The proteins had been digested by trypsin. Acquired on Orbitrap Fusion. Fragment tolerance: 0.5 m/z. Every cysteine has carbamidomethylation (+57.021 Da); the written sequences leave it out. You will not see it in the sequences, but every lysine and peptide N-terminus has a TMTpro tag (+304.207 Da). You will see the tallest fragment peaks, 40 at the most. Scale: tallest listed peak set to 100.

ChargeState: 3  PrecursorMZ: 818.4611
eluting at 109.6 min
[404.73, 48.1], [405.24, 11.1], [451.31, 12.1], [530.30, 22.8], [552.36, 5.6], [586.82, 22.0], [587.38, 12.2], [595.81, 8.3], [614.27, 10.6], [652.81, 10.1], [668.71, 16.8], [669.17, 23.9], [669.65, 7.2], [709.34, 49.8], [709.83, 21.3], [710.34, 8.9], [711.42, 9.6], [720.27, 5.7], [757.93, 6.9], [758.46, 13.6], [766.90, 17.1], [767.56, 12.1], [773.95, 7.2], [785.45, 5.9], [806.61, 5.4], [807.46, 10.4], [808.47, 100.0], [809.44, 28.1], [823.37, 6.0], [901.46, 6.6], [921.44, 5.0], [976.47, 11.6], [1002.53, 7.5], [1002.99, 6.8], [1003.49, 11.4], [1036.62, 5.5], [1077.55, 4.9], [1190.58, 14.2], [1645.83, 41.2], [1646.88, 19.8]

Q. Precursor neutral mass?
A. Neutral mass: 2452.361 Da; formula: (m/z − 1.00728) × 3.

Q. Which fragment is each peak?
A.
- y1 +K, 451.31
- y2 +Y, 614.27
- y3 +P, 711.42
- y4 +P, 808.47
- y4^2, 404.73
- y5 +L, 921.44
- y6 +D, 1036.62
- b3 +GPA, 530.30
- b6 +PWY, 976.47
- b7 +T, 1077.55
- b8 +I, 1190.58
- b8^2, 595.81
- b9^2 +N, 652.81
- b10^2 +L, 709.34
- b11^2 +D, 766.90
- b12 +L, 1645.83
- b12^2, 823.37
- b8-H2O^2, 586.82
- b11-H2O^2, 757.93
- a5, 785.45
- y4+i, 809.44
- b12+i, 1646.88

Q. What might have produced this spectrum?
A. GPAPWYTINLDLPPYK
Reliability: 99%

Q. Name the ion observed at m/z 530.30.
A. The ion observed at m/z 530.30 is b3. It represents the first 3 residues (GPA), charge 1+.

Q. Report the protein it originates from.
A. Acid ceramidase (ASAH1, F6S5E6), residues 61 to 76.